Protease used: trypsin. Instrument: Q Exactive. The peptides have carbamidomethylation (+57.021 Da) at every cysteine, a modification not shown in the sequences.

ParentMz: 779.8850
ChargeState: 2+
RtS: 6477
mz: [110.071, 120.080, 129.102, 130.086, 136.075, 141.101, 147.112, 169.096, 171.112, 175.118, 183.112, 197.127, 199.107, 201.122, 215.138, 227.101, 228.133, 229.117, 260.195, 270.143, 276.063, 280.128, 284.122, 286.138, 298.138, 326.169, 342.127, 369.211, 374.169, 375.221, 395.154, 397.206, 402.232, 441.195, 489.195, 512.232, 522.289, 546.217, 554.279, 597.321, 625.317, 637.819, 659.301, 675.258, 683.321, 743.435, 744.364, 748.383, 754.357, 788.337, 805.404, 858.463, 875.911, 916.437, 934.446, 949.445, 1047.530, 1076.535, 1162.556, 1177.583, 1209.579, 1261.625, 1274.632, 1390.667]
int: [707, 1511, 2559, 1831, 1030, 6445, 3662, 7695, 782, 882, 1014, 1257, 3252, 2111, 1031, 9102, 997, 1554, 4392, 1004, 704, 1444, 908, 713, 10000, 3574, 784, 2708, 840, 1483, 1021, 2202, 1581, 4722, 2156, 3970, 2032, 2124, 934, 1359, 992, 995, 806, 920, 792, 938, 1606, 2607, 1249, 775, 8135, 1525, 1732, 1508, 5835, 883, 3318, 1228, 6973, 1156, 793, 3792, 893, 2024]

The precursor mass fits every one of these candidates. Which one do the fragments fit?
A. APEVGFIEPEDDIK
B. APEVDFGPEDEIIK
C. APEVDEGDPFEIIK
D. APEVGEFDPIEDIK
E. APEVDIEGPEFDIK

Candidate E: APEVDIEGPEFDIK. Count of matched b and y ions: 10 for A, 12 for B, 11 for C, 10 for D and 18 for E.

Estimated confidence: secure
Fragment matches:
* 147.112 = y1
* 260.195 = y2
* 375.221 = y3
* 522.289 = y4
* 748.383 = y6
* 805.404 = y7
* 934.446 = y8
* 1047.530 = y9
* 1162.556 = y10
* 1261.625 = y11
* 1390.667 = y12
* 744.364 = y13^2+
* 169.096 = b2
* 298.138 = b3
* 397.206 = b4
* 512.232 = b5
* 625.317 = b6
* 754.357 = b7
* 129.102 = y1-H2O
* 130.086 = y1-NH3
* 916.437 = y8-H2O
* 280.128 = b3-H2O
* 141.101 = a2
* 270.143 = a3
* 369.211 = a4
* 597.321 = a6
* 199.107 = int. PE-CO
* 201.122 = int. EV-CO
* 227.101 = int. PE
* 229.117 = int. EV
* 284.122 = int. EGP
* 326.169 = int. PEV
* 374.169 = int. PEF
* 441.195 = int. PEVD
* 489.195 = int. PEFD
* 554.279 = int. PEVDI
* 683.321 = int. PEVDIE
* 120.080 = imm F